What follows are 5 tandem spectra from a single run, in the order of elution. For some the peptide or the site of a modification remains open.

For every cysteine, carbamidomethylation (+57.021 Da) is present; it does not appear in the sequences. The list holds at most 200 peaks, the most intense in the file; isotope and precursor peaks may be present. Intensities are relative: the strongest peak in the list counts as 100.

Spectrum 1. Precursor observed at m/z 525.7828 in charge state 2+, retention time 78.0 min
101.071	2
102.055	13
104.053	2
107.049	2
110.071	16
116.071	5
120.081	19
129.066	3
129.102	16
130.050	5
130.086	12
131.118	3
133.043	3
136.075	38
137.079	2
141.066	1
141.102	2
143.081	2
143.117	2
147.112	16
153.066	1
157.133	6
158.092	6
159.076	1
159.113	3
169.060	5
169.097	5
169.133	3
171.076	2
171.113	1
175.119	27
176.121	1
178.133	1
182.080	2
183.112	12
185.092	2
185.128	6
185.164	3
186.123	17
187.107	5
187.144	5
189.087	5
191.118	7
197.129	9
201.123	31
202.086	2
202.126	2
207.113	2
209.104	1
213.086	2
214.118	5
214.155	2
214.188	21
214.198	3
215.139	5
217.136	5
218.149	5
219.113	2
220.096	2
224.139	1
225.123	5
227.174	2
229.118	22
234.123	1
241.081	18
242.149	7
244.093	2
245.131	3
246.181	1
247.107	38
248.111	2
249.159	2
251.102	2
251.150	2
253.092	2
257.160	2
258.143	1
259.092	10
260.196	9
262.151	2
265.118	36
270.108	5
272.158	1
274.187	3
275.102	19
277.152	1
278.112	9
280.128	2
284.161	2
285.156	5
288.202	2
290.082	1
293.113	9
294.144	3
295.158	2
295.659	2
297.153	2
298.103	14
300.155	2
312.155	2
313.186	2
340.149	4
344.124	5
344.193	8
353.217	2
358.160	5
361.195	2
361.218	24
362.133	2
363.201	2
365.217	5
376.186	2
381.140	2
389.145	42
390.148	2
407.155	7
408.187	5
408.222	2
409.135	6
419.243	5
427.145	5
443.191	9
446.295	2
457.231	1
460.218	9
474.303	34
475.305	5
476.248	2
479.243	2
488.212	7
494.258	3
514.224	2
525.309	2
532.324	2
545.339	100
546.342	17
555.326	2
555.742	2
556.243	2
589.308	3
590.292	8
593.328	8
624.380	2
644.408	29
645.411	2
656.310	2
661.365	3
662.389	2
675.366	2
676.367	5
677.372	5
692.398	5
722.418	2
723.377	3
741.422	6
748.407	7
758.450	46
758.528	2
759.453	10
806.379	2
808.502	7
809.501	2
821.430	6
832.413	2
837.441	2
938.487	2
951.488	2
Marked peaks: 147.112 -> y1 +K, 218.149 -> y2 +A, 365.217 -> y3 +F, 494.258 -> y4 +E, 593.328 -> y5 +V, 692.398 -> y6 +V, 229.118 -> b2 +VE, 358.160 -> b3 +E, 457.231 -> b4 +V, 832.413 -> b7 +VEF, 129.102 -> y1-H2O, 130.086 -> y1-NH3, 476.248 -> y4-H2O, 675.366 -> y6-NH3, 340.149 -> b3-H2O, 201.123 -> a2, 102.055 -> Imm-E, 120.081 -> Imm-F, 202.126 -> a2 iso1, 676.367 -> y6-NH3 iso1
Top hit: VEEVVEFAK as its M+1 isotope
How sure: 90%

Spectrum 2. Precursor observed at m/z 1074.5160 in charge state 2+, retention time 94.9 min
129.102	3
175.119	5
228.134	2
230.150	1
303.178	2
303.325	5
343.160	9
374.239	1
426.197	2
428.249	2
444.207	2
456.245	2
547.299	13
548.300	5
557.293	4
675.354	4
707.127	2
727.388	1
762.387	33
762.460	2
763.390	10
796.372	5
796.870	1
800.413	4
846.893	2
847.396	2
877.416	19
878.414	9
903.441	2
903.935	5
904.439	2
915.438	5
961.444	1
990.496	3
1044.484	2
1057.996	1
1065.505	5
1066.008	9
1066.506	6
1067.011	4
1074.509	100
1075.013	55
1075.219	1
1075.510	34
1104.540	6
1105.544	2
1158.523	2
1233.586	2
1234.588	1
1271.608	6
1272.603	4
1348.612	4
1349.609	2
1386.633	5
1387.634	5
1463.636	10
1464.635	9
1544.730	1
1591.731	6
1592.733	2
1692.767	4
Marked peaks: 175.119 -> y1 +R, 303.178 -> y2 +Q, 547.299 -> y4 +PF, 675.354 -> y5 +Q, 762.387 -> y6 +S, 877.416 -> y7 +N[Deamidated], 990.496 -> y8 +I, 1104.540 -> y9 +N, 1233.586 -> y10 +E, 1348.612 -> y11 +D, 1463.636 -> y12 +D, 1591.731 -> y13 +K, 796.372 -> y13^2+, 1692.767 -> y14 +T, 846.893 -> y14^2+, 903.441 -> y15^2+ +L, 228.134 -> b3 +GGL, 343.160 -> b4 +D, 456.245 -> b5 +L, 557.293 -> b6 +T, 800.413 -> b8 +KD, 915.438 -> b9 +D, 1044.484 -> b10 +E, 1158.523 -> b11 +N, 1271.608 -> b12 +I, 1386.633 -> b13 +N[Deamidated], 428.249 -> a5, 1065.505 -> p-H2O^2+, 1066.008 -> p-NH3^2+, 1074.509 -> p^2+, 230.150 -> internal-TK, 444.207 -> internal-IN[Deamidated]SQ, 548.300 -> y4 iso1, 763.390 -> y6 iso1, 796.870 -> y13^2+ iso1, 847.396 -> y14^2+ iso1, 878.414 -> y7 iso1, 1066.506 -> p-NH3^2+ iso1, 1067.011 -> p-NH3^2+ iso2, 1075.013 -> p^2+ iso1, 1075.510 -> p^2+ iso2, 1105.544 -> y9 iso1, 1234.588 -> y10 iso1, 1272.603 -> b12 iso1, 1349.609 -> y11 iso1, 1387.634 -> b13 iso1, 1464.635 -> y12 iso1, 1592.733 -> y13 iso1
Top hit: GGLDLTKDDENIN[Deamidated]SQPFQR
How sure: 99%

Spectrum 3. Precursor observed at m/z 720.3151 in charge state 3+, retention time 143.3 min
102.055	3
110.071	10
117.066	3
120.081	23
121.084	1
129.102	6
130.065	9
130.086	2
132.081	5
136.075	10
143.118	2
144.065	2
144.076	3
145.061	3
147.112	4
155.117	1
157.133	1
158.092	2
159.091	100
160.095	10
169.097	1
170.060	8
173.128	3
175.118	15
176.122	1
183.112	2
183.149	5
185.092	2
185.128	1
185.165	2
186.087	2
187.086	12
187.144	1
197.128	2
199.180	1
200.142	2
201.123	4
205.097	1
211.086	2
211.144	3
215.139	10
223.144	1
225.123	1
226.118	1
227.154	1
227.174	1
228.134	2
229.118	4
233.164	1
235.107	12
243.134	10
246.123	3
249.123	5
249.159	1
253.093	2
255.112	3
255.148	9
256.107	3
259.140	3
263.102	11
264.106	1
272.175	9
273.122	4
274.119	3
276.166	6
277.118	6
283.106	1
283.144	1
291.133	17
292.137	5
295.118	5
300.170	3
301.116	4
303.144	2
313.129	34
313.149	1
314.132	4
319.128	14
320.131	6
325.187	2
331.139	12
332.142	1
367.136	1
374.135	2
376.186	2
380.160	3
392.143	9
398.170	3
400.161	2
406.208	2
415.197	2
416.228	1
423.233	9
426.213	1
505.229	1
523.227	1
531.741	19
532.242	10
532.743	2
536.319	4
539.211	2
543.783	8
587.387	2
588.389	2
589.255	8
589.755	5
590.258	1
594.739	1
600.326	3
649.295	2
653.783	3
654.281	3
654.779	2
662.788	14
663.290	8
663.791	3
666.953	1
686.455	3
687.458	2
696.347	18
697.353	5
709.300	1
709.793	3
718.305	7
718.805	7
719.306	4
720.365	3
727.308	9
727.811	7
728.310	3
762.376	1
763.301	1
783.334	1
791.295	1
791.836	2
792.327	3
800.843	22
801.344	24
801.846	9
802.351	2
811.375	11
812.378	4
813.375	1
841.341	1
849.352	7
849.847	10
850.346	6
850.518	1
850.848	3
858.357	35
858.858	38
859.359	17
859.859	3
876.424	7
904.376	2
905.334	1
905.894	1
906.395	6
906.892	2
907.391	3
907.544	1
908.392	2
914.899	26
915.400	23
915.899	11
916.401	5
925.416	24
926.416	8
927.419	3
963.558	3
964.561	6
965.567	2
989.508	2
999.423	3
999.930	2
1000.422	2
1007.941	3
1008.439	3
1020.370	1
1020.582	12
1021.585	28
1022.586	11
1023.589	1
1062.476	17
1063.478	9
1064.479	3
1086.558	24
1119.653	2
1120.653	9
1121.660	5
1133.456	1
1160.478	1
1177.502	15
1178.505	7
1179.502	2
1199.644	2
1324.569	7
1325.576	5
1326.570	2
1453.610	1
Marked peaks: none
Top hit: no confident match

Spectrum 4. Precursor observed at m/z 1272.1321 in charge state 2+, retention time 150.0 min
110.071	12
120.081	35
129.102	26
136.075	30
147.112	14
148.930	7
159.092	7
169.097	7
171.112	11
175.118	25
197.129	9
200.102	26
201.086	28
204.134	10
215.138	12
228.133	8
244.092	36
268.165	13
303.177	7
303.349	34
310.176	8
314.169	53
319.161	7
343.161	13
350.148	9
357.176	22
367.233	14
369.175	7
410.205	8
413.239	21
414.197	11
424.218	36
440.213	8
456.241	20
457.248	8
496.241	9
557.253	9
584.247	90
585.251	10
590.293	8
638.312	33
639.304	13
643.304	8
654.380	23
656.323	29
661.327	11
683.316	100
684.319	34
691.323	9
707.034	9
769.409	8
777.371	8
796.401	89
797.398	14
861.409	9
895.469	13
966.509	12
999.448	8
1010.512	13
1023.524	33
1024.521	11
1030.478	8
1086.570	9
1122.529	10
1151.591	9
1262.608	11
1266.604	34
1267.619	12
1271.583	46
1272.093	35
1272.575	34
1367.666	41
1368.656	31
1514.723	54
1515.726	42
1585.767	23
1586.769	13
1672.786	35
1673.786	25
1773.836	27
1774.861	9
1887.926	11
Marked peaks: 147.112 -> y1 +K, 310.176 -> y2 +Y, 424.218 -> y3 +N, 584.247 -> y4 +C, 683.316 -> y5 +V, 796.401 -> y6 +I, 895.469 -> y7 +V, 966.509 -> y8 +A, 1023.524 -> y9 +G, 1151.591 -> y10 +Q, 1266.604 -> y11 +D, 129.102 -> y1-H2O, 1262.608 -> p-H2O^2+, 228.133 -> internal-GAV, 343.161 -> internal-VNE, 357.176 -> internal-NEL, 456.241 -> internal-IVNE, 120.081 -> Imm-F, 136.075 -> Imm-Y, 457.248 -> internal-IVNE iso1, 585.251 -> y4 iso1, 684.319 -> y5 iso1, 797.398 -> y6 iso1, 1024.521 -> y9 iso1
Top hit: ESIVNELTTAFADQGAVIVCNYK as its M+1 isotope
How sure: 95%

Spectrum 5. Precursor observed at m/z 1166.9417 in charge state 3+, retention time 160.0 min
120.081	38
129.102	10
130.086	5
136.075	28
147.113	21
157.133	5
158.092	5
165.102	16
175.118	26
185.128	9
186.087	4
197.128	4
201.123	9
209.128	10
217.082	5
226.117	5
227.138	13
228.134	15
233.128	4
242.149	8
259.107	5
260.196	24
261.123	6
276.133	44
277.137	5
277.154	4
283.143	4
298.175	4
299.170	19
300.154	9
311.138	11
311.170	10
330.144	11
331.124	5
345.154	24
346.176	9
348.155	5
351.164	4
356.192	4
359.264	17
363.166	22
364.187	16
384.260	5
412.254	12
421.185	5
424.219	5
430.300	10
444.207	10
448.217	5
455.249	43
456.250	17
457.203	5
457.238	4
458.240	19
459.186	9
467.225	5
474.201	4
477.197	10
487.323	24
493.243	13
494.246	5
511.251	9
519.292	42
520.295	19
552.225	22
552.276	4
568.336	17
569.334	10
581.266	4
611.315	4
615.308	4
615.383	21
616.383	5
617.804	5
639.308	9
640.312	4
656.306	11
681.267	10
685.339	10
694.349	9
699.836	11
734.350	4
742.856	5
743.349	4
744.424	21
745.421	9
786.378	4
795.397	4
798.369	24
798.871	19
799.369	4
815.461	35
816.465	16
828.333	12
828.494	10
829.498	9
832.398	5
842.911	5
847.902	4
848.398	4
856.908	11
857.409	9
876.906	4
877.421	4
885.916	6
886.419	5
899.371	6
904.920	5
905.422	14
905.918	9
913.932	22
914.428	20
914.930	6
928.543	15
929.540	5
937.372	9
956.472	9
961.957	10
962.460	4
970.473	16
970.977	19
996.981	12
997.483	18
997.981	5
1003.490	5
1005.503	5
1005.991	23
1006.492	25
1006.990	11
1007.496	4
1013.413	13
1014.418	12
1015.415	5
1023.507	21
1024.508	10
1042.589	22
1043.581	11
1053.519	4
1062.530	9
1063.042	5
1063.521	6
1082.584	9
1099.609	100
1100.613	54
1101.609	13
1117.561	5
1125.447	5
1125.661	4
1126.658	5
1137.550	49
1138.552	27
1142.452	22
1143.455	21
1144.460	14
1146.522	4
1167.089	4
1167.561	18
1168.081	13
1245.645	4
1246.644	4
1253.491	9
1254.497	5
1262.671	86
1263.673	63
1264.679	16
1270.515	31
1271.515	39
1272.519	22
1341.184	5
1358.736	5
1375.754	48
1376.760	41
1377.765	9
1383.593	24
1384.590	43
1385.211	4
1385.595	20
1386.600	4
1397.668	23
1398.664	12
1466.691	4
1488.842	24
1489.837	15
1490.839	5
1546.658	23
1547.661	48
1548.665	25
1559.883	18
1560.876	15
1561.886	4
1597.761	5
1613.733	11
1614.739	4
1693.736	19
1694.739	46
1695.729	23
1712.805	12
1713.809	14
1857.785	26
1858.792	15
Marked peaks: none
Top hit: not identified

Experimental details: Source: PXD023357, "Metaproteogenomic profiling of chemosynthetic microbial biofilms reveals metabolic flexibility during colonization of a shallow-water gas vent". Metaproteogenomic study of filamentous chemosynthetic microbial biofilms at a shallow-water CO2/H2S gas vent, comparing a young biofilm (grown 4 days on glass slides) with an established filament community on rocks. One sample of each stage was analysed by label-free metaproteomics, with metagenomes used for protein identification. The sample: organism: microbial mat metagenome (Epsilon- and Gammaproteobacteria); material: filamentous microbial biofilm; setting: shallow-water marine gas vent, about 3 m depth; extract: total protein, Laemmli buffer and urea, in-gel trypsin digest; method: label-free nanoLC-MS/MS, C18, Q Exactive HF, data-dependent acquisition. The sample was digested using trypsin.